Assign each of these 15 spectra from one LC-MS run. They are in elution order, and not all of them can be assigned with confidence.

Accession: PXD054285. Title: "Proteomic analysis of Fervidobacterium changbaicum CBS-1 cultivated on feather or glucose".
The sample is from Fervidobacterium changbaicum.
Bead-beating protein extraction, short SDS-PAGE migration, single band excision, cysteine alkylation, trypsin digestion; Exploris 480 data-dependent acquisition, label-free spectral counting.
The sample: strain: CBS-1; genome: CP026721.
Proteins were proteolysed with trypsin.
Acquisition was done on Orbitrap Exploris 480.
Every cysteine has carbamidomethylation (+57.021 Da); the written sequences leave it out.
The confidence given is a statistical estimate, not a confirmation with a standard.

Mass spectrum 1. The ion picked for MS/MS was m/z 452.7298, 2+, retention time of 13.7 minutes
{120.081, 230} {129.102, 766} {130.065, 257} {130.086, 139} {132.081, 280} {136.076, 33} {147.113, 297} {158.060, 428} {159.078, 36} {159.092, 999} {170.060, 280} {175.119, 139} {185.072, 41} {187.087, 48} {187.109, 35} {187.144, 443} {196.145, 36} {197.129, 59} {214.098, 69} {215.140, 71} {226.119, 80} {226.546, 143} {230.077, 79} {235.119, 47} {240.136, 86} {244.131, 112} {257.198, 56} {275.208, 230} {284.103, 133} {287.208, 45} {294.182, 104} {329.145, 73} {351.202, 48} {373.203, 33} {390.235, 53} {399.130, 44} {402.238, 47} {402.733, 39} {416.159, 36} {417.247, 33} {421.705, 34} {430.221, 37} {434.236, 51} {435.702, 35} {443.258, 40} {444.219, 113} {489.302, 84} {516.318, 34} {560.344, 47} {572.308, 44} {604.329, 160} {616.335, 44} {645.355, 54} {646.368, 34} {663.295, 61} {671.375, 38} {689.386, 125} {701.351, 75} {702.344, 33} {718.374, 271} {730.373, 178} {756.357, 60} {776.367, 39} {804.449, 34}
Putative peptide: WNDVDKK
How sure: 99%
Explained intensity: 44% | Source protein: Peptidase M55 (CBS1_07985, A0ABX5QTF9) | Species: Fervidobacterium changbaicum | Peptide ends: one end was not made by the enzyme
Fragment annotation: imm(W) 159.092, y1-H2O 129.102, y1 147.113, y6 718.374, y2 275.208, y5 604.329, y1-NH3 130.086, b2-NH3 284.103, p-NH3(2+) 444.219, y4 489.302, y6-NH3 701.351, internal NDV 329.145, y2-H2O 257.198, y3 390.235, b3-NH3 399.130, b3 416.159

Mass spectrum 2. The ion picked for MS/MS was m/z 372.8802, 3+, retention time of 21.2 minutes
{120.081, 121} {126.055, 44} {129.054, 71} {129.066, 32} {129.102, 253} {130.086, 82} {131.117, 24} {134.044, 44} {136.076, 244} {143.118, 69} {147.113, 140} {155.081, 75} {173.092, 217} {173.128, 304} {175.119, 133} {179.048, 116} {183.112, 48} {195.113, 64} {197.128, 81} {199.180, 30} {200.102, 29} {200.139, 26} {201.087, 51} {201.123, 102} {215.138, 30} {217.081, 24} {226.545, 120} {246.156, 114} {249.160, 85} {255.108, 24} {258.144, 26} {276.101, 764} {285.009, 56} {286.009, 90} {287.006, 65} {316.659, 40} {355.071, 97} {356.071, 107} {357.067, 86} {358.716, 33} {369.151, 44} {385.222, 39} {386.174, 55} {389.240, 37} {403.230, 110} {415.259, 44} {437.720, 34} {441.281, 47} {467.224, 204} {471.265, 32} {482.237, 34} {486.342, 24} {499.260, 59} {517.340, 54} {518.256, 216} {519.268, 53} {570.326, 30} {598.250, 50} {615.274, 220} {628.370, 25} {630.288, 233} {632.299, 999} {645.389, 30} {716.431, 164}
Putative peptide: AESIAQKIEK
How sure: 90%
Explained intensity: 17% | Source protein: Small ribosomal subunit protein uS3 (rpsC, A0ABX5QRH3) | Species: Fervidobacterium changbaicum | Peptide ends: one end was not made by the enzyme
Fragment annotation: y1-H2O 129.102, a2 173.092, y6 716.431, y1 147.113, y1-NH3 130.086, y4 517.340, b2 201.087, y7(2+) 415.259, y3 389.240, y6(2+) 358.716, y5 645.389, y2-H2O 258.144, y5-NH3 628.370

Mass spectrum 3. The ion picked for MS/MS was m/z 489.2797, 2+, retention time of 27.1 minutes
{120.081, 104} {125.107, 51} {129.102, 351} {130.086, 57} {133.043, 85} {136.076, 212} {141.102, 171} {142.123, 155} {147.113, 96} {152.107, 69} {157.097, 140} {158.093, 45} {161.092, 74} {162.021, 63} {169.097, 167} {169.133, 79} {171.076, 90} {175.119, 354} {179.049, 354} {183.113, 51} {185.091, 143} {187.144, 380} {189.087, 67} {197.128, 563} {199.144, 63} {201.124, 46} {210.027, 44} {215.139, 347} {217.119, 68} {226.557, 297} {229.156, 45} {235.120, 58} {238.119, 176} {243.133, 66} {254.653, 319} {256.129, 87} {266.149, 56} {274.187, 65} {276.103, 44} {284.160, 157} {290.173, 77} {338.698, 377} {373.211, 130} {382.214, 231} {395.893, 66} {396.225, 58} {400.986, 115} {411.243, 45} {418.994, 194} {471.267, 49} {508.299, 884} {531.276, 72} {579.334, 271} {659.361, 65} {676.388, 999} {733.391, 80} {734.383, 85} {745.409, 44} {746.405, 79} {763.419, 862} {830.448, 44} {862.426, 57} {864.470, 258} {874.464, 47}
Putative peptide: LTSPAPHVR
How sure: 99%
Explained intensity: 70% | Source protein: Ion-translocating oxidoreductase complex subunit D (rnfD, A0ABX5QTH9) | Species: Fervidobacterium changbaicum | Peptide ends: one end was not made by the enzyme
Fragment annotation: y6 676.388, y4 508.299, y7 763.419, b2-H2O 197.128, a2 187.144, y6(2+) 338.698, y1 175.119, b2 215.139, y4(2+) 254.653, y5 579.334, y8 864.470, y7(2+) 382.214, internal SPA-H2O 238.119, internal PA-CO 141.102, internal PA 169.097, b3-H2O 284.160, internal SP 185.091, internal SP-CO 157.097, y7-H2O(2+) 373.211, internal TS-H2O 171.076, internal SPA 256.129, y5(2+) 290.173, internal TS-CO 161.092, internal TS 189.087, y2 274.187, y6-NH3 659.361, internal PH 235.120, internal PAP 266.149, y3 411.243, y1-NH3 158.093, y7-H2O 745.409

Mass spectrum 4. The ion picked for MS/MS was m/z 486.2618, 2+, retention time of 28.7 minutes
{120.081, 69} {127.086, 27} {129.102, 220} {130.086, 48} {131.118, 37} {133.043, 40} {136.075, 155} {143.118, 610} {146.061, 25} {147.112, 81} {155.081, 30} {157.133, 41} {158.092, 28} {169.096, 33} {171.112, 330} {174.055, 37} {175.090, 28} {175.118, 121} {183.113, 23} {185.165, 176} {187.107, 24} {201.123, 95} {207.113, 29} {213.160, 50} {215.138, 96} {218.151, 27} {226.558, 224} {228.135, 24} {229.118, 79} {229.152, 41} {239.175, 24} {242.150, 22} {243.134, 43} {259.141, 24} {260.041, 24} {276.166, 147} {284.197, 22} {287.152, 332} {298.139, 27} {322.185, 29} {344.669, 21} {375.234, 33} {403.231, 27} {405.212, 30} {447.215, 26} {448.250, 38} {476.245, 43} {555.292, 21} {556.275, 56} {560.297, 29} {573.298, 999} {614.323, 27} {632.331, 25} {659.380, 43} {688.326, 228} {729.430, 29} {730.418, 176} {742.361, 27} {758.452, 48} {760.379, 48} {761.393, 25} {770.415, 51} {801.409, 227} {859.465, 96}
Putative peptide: AVIDPAETR
How sure: 99%
Explained intensity: 63% | Source protein: Methylmalonyl-CoA carboxyltransferase (CBS1_05640, A0AAE5XBQ1) | Species: Fervidobacterium changbaicum | Peptide ends: one end was not made by the enzyme
Fragment annotation: y5 573.298, a2 143.118, y5(2+) 287.152, b2 171.112, y6 688.326, y7 801.409, internal VI-CO 185.165, y2 276.166, y1 175.118, internal ID-CO 201.123, internal ID 229.118, y5-NH3 556.275, internal VI 213.160, y4 476.245, internal PA 169.096, y3 405.212, y1-NH3 158.092, internal PAE 298.139, y2-NH3 259.141, b3 284.197, y6(2+) 344.669, y5-H2O 555.292

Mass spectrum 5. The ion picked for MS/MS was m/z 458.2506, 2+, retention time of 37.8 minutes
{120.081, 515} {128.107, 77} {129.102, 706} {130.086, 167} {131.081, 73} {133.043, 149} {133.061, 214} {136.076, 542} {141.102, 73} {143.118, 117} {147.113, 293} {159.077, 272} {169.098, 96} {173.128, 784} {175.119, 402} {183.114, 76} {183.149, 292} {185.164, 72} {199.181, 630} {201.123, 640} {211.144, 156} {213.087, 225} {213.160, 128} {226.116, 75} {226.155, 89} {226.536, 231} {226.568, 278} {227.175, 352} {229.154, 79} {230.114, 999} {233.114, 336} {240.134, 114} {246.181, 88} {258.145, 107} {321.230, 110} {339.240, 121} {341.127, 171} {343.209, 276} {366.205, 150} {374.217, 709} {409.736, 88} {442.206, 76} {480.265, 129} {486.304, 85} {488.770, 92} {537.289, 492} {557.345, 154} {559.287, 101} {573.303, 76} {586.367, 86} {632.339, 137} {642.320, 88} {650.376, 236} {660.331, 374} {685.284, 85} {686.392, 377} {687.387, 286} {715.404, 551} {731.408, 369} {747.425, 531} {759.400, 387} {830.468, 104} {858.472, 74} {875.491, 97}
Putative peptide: KPIFAEPN
How sure: 99%
Explained intensity: 18% | Source protein: Methionine synthase (CBS1_02335, A0AAE5X9Y9) | Species: Fervidobacterium changbaicum | Peptide ends: one end was not made by the enzyme
Fragment annotation: y2 230.114, imm(F) 120.081, b6 686.392, y2-NH3 213.087, y1 133.061, b5 557.345, b3 339.240, b3-H2O 321.230, b2 226.155, b4 486.304

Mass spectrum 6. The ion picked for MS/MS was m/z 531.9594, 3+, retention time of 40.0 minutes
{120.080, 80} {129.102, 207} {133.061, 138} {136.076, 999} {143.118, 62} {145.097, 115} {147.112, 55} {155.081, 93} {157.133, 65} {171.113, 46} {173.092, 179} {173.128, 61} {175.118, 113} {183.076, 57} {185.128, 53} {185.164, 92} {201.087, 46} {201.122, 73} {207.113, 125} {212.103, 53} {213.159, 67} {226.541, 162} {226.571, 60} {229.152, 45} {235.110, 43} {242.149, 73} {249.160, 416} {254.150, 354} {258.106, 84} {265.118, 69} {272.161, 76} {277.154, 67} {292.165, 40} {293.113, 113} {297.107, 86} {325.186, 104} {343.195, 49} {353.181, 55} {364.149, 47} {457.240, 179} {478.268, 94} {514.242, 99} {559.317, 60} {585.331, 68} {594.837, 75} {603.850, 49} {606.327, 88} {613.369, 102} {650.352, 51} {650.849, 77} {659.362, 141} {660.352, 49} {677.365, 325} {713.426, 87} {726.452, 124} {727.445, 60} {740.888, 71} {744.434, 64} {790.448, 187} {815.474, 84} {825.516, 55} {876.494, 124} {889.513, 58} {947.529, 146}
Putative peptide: LYEAGLAYKKPGAVN
How sure: 99%
Explained intensity: 42% | Source protein: Leucine--tRNA ligase (leuS, A0ABX5QTT4) | Species: Fervidobacterium changbaicum | Peptide ends: one end was not made by the enzyme
Fragment annotation: imm(Y) 136.076, a2 249.160, y5 457.240, y9 947.529, y13(2+) 659.362, y1 133.061, y8 876.494, internal PGAV 325.186, y7 713.426, internal EAG 258.106, y13-NH3(2+) 650.849, y12(2+) 594.837, internal AGL 242.149, y14(2+) 740.888, y6 585.331, b2 277.154, y11(2+) 559.317, y13-H2O(2+) 650.352, internal YEA 364.149

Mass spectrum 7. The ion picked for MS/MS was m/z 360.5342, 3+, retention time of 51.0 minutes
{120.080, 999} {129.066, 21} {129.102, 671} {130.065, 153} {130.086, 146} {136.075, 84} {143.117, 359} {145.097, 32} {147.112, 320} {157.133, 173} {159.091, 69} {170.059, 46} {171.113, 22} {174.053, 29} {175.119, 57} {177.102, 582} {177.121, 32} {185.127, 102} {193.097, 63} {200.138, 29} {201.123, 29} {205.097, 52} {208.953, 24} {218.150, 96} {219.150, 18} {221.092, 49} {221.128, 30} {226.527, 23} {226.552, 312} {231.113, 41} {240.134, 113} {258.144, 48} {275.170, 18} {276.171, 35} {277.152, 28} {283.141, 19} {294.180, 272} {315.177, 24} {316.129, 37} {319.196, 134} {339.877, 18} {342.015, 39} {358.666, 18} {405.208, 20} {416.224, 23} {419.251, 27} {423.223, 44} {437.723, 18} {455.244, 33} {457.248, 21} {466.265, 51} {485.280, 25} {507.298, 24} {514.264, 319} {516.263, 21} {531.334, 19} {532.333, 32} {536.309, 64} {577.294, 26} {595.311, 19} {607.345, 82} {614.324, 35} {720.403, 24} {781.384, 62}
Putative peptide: GLKWEFTAK
How sure: 99%
Explained intensity: 48% | Source protein: NADH-quinone oxidoreductase subunit NuoF (CBS1_03025, A0ABX5QR58) | Species: Fervidobacterium changbaicum | Peptide ends: one end was not made by the enzyme
Fragment annotation: imm(F) 120.080, y1-H2O 129.102, a2 143.117, y1 147.112, y1-NH3 130.086, y3 319.196, y2 218.150, imm(W) 159.091, y6 781.384, y4 466.265, b5 614.324, y7(2+) 455.244, y2-NH3 201.123, y2-H2O 200.138, y5-H2O 577.294, b4 485.280, b2 171.113, y5 595.311

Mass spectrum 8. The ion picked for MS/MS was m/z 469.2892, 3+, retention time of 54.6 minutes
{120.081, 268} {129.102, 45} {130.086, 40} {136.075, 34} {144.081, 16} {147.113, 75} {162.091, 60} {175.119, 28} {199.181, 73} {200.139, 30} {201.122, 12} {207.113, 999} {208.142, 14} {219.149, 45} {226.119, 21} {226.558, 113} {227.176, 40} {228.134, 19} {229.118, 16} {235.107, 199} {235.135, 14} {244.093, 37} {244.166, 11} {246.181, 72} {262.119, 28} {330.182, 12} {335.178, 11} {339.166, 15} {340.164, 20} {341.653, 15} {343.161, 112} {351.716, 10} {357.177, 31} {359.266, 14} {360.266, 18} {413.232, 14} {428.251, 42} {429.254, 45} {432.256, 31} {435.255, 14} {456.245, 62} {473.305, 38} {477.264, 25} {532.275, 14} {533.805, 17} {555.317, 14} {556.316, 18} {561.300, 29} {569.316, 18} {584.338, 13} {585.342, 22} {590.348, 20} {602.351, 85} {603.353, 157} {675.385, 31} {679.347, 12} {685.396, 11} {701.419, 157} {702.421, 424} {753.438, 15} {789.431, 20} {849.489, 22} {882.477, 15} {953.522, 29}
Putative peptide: LIILAEALHEKR
How sure: 90%
Explained intensity: 8% | Source protein: AAA family ATPase (CBS1_00895, A0ABX5QPW9) | Species: Fervidobacterium changbaicum | Peptide ends: one end was not made by the enzyme
Fragment annotation: a2 199.181, b2 227.176, y3 432.256, y8 953.522, y1 175.119, y8(2+) 477.264, y10(2+) 590.348, y4 569.316, y9(2+) 533.805, y7 882.477, y6 753.438

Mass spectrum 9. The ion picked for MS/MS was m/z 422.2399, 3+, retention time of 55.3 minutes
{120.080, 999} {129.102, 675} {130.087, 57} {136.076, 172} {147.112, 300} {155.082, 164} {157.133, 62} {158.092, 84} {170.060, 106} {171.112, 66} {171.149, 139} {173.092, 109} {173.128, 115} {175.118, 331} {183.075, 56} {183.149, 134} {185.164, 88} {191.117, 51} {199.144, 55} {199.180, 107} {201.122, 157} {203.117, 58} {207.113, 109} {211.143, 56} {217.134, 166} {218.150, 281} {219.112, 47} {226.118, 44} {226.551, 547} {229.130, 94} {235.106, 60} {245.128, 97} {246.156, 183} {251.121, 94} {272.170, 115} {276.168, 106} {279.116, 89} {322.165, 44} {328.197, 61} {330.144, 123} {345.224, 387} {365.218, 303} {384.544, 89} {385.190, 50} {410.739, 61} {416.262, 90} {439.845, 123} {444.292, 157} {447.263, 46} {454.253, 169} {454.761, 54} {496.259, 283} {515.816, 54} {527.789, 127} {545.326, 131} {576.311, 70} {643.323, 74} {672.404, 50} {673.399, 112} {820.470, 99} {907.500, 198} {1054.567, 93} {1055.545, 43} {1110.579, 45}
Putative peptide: IPFSFKEQIR
How sure: 99%
Explained intensity: 30% | Source protein: Uncharacterized protein (CBS1_04195, A0ABX5QRE6) | Species: Fervidobacterium changbaicum | Peptide ends: one end was not made by the enzyme
Fragment annotation: imm(F) 120.080, y1 175.118, y7 907.500, y7(2+) 454.253, a2 183.149, y8(2+) 527.789, y5 673.399, y6 820.470, y8 1054.567, y3 416.262, y9(3+) 384.544, y1-NH3 158.092, y9(2+) 576.311, y5-H2O(2+) 328.197, y6(2+) 410.739, b2 211.143

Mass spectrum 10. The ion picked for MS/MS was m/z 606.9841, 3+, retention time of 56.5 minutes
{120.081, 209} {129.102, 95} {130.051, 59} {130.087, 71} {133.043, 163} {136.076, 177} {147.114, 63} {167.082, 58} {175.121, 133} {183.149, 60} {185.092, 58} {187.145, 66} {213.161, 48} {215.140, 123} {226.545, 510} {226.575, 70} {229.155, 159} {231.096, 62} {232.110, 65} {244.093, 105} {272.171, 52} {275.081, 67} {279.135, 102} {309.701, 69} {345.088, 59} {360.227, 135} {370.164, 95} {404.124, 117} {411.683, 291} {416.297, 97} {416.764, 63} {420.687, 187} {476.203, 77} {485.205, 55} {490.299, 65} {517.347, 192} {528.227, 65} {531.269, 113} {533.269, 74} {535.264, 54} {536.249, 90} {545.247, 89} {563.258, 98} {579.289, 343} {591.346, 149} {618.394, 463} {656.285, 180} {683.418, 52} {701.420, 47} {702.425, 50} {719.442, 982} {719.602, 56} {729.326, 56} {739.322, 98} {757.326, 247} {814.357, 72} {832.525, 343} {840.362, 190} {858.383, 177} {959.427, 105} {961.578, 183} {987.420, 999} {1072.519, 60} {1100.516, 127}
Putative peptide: CLRDQ[Ammonia-loss]TTEITTTLRK
How sure: 75%
Fragment annotation: b8 987.420, y6 719.442, y5 618.394, y7 832.525, b6 757.326, y4 517.347, b7-H2O 840.362, b7-H2O(2+) 420.687, y8 961.578, b5 656.285, b7 858.383, a1 133.043, y6(2+) 360.227, b9 1100.516, internal IT 215.140, a8 959.427, b6-H2O 739.322, y3 416.297, y1-H2O 129.102, b6-H2O(2+) 370.164, b4 545.247, y1-NH3 130.087, y5(2+) 309.701, internal IT-CO 187.145, b4-NH3 528.227, y7(2+) 416.764, y1 147.114, internal TE 231.096, b8-H2O(2+) 485.205, y6-NH3 702.425, y6-H2O 701.420

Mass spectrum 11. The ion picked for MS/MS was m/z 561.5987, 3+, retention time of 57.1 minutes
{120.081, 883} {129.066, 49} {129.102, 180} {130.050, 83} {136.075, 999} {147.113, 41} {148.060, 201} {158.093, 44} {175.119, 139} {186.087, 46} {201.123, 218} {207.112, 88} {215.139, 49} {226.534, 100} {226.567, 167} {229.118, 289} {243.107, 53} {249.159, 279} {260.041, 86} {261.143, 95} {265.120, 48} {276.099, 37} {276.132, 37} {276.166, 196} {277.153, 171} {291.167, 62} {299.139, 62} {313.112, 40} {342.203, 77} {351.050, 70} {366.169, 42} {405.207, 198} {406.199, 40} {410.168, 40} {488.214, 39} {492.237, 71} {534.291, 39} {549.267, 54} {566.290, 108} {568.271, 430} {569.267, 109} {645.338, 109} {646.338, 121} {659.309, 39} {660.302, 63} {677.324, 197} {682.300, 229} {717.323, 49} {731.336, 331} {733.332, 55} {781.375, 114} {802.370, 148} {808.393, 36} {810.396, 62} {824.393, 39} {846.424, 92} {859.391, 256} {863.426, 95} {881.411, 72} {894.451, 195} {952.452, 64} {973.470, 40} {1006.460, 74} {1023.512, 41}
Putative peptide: KTDFGQFGAYYETR
How sure: 99%
Explained intensity: 52% | Source protein: DUF5666 domain-containing protein (CBS1_07550, A0ABX5QT40) | Species: Fervidobacterium changbaicum | Peptide ends: one end was not made by the enzyme
Fragment annotation: imm(Y) 136.075, imm(F) 120.081, y4 568.271, y5 731.336, y7 859.391, y3 405.207, b6 677.324, y2 276.166, y6 802.370, y1 175.119, y8 1006.460, b8 881.411, b4 492.237, b9 952.452, b6-NH3 660.302, b5 549.267, internal GA 129.066, internal GQ 186.087, y1-NH3 158.093, y5(2+) 366.169, b7 824.393, b6-H2O 659.309, internal QF 276.132

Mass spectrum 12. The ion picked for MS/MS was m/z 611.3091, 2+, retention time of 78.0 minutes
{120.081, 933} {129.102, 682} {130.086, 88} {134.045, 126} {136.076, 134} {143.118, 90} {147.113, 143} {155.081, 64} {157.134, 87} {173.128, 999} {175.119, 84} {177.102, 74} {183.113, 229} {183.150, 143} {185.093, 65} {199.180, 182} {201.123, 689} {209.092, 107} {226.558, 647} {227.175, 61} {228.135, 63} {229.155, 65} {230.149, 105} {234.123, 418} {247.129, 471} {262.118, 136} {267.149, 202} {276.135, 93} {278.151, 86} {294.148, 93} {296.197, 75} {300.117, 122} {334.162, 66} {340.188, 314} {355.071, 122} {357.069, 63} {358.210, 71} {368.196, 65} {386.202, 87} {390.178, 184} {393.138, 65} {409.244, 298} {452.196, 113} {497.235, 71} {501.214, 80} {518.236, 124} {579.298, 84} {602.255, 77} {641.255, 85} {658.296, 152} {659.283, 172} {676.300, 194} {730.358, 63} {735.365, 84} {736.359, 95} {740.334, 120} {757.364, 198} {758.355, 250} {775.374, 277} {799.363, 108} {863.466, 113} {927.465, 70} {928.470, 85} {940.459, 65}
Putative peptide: NFQGATGVISID
How sure: 99%
Explained intensity: 33% | Source protein: Branched-chain amino acid ABC transporter substrate-binding protein (CBS1_05025, A0ABX5QS27) | Species: Fervidobacterium changbaicum | Peptide ends: one end was not made by the enzyme
Fragment annotation: imm(F) 120.081, y2 247.129, a2 234.123, b8 775.374, b8-NH3 758.355, b8-H2O 757.364, b7 676.300, b3 390.178, b7-NH3 659.283, b7-H2O 658.296, b2 262.118, y1 134.045, b5 518.236, b5-NH3 501.214, b6-NH3 602.255, y3 334.162

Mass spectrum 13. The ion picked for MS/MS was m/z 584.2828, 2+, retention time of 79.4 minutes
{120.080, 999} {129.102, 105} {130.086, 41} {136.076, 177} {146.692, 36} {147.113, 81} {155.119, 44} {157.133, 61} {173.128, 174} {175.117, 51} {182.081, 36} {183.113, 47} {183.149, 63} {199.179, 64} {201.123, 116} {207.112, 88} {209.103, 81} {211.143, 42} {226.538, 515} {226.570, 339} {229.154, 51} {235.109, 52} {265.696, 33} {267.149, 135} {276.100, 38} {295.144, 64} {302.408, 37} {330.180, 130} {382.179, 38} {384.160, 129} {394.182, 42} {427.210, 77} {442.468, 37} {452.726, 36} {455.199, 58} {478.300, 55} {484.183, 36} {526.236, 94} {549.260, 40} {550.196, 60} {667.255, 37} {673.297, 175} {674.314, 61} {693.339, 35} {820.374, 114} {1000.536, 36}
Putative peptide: LSFFFAAHNN
How sure: 99%
Explained intensity: 50% | Source protein: Methylmalonyl-CoA mutase (CBS1_07760, A0ABX5QT30) | Species: Fervidobacterium changbaicum | Peptide ends: one end was not made by the enzyme
Fragment annotation: imm(F) 120.080, a2 173.128, internal FF-CO 267.149, b3-H2O 330.180, y3 384.160, b2 201.123, y7 820.374, y5 526.236, internal SF-CO 207.112, internal AH 209.103, internal FAAH 427.210, internal FF 295.144, y4 455.199, internal SF 235.109, b2-H2O 183.113, internal AAHN 394.182, internal SFF 382.179

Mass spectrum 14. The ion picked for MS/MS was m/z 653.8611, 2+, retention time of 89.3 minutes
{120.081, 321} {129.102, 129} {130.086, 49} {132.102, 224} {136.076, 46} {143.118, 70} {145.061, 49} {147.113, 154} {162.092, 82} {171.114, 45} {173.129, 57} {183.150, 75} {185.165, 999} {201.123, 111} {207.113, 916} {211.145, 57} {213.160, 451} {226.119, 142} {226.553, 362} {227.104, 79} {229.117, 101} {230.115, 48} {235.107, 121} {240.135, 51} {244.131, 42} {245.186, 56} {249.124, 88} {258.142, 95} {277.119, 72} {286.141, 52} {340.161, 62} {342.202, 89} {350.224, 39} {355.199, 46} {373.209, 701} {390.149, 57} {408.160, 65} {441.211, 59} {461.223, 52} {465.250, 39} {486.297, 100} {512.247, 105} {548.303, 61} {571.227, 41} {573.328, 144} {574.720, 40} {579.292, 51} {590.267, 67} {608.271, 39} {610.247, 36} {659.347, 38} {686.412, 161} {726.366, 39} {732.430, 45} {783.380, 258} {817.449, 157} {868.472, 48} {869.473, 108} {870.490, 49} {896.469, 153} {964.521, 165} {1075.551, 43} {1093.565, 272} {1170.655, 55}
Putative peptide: LVEFMLSLPEK as its M+1 isotope
How sure: 99%
Explained intensity: 56% | Source protein: asparagine synthase (glutamine-hydrolyzing) (asnB, A0ABX5QTU8) | Species: Fervidobacterium changbaicum
Fragment annotation: a2 185.165, y3 373.209, b2 213.160, imm(F) 120.081, y9 1093.565, y8 964.521, y6 686.412, y7 817.449, y1 147.113, y5 573.328, y1-H2O 129.102, internal LS 201.123, internal VE 229.117, y4 486.297, y2-H2O 258.142, b3 342.202, internal EF-CO 249.124, internal PE 227.104, internal LP-CO 183.150, internal EF 277.119, internal EFM 408.160, internal LP 211.145, internal EFM-H2O 390.149, internal LS-CO 173.129, y1-NH3 130.086, y3-H2O 355.199, y9-H2O 1075.551

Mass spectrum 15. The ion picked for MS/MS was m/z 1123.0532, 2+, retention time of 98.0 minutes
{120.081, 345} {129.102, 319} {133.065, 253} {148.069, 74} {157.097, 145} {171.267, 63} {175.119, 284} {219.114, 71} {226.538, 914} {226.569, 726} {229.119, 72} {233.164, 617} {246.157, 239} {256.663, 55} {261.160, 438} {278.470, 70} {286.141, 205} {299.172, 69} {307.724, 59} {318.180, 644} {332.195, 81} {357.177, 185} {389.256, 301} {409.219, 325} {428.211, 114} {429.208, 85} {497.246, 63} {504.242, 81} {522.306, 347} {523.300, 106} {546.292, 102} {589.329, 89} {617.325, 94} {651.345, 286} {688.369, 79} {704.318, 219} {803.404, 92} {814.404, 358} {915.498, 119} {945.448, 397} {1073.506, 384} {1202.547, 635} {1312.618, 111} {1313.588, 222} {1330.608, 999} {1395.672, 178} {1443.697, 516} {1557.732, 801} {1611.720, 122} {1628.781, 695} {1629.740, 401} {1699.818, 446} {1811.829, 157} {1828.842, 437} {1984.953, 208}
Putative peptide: FIGVEAANLQEQMYELYAR
How sure: 99%
Explained intensity: 73% | Source protein: Uncharacterized protein (CBS1_09925, A0AAE6CEC7) | Species: Fervidobacterium changbaicum | Peptide ends: one end was not made by the enzyme
Fragment annotation: y10 1330.608, y12 1557.732, y13 1628.781, b3 318.180, y9 1202.547, a2 233.164, y11 1443.697, y14 1699.818, b2 261.160, y15 1828.842, y7 945.448, y8 1073.506, y6 814.404, y4 522.306, imm(F) 120.081, y3 409.219, internal GV-CO 129.102, y5 651.345, y1 175.119, y2 246.157, y10-NH3 1313.588, y17 1984.953, internal GVE 286.141, internal GVEA 357.177, y15-NH3 1811.829, internal GV 157.097, b9 915.498, y10-H2O 1312.618, b5 546.292, b6 617.325, b7 688.369, internal VE 229.119, internal ANL 299.172